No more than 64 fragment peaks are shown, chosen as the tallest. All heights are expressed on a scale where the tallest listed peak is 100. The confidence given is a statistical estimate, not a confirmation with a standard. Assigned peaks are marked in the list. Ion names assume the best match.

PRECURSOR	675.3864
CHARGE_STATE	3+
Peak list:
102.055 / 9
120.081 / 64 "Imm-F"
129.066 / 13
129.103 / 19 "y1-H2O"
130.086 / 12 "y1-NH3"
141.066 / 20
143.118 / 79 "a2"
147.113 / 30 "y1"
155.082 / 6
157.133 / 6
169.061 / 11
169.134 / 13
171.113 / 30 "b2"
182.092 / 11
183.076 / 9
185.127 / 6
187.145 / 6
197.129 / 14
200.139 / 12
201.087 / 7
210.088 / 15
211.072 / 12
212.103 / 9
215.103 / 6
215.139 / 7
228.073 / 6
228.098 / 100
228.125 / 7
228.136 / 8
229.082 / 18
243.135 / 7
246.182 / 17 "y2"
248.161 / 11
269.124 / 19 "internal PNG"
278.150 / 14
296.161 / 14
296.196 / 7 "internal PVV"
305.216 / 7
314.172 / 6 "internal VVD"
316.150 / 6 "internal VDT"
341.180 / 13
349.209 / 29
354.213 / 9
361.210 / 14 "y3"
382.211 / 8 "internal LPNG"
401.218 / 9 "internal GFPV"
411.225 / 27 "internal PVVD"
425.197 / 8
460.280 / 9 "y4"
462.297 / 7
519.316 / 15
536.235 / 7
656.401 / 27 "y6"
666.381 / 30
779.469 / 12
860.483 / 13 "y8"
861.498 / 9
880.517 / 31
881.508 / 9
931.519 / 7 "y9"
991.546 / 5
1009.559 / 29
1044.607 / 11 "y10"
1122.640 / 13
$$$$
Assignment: GIVDTLPNGILAGFPVVDVK (prob. 90%)
Modifications: none; Molecular formula: C94H154N22O27; Precursor error: +1.0 ppm; Explained intensity: 40%; Backbone bonds with an ion: 9 of 19; From protein: Elongation factor G (fusA, Q0K611); Protein positions: 553-572; Taxon: Cupriavidus necator

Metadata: The sample was taken from Cupriavidus necator H16. The sample: strain: Re2058/pCB113 (derived from H16); material: promoter pull-down eluate from crude protein extract; medium: mineral salts medium with canola oil and urea; treatment: promoter DNA pull-down. Digestion of the proteins employed trypsin. Which instrument? Q Exactive HF. These are deconvoluted peaks, so an ion of higher charge, the precursor included, can appear at its 1+ m/z.